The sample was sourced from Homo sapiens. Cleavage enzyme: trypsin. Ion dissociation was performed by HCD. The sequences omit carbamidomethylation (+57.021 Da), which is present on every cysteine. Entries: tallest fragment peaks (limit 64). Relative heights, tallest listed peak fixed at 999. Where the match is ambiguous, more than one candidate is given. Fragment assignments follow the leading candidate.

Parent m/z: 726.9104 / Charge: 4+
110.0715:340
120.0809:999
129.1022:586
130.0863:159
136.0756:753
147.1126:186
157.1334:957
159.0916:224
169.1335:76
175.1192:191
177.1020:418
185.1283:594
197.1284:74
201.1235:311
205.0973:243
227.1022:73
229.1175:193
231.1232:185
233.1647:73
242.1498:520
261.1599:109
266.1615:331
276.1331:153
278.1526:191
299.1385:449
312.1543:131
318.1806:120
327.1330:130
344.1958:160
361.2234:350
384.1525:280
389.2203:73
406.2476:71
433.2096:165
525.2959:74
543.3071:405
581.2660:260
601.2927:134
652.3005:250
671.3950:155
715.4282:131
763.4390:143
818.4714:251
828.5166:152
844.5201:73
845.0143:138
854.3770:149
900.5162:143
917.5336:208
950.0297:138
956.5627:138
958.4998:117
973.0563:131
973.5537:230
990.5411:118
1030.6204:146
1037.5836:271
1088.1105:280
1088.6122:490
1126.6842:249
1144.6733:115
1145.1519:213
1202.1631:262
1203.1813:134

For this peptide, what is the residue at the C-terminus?
Lysine (K).

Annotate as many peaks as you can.
147.1126 -> y1 +K; 278.1526 -> y2 +M; 406.2476 -> y3 +K; 543.3071 -> y4 +H; 671.3950 -> y5 +K; 818.4714 -> y6 +F; 917.5336 -> y7 +V; 1030.6204 -> y8 +L; 844.5201 -> y13^2; 973.0563 -> y15^2 +QE; 1037.5836 -> y16^2 +E; 1088.1105 -> y17^2 +T; 763.4390 -> y18^3 +L; 1202.1631 -> y19^2 +D; 185.1283 -> b2 +LA; 242.1498 -> b3 +G; 389.2203 -> b4 +F; 129.1022 -> y1-H2O; 130.0863 -> y1-NH3; 525.2959 -> y4-H2O; 900.5162 -> y7-NH3; 1126.6842 -> y9-NH3; 157.1334 -> a2; 361.2234 -> a4; 177.1020 -> GF-CO internal; 201.1235 -> LD-CO internal; 205.0973 -> GF internal; 229.1175 -> LD internal; 233.1647 -> FL-CO internal; 261.1599 -> FL internal; 266.1615 -> KH internal; 276.1331 -> AGF internal; 318.1806 -> GFL internal; 433.2096 -> GFLD internal; 110.0715 -> H immonium; 120.0809 -> F immonium; 845.0143 -> y13^2 iso1; 973.5537 -> y15^2 iso1; 1088.6122 -> y17^2 iso1

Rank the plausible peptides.
  LAGFLDLTEQEFRIQLLVFKHKMK, probability 0.99

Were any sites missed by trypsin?
Missed sites: 3, after R13, K20 and K22.

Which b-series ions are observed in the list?
b2, b3 and b4.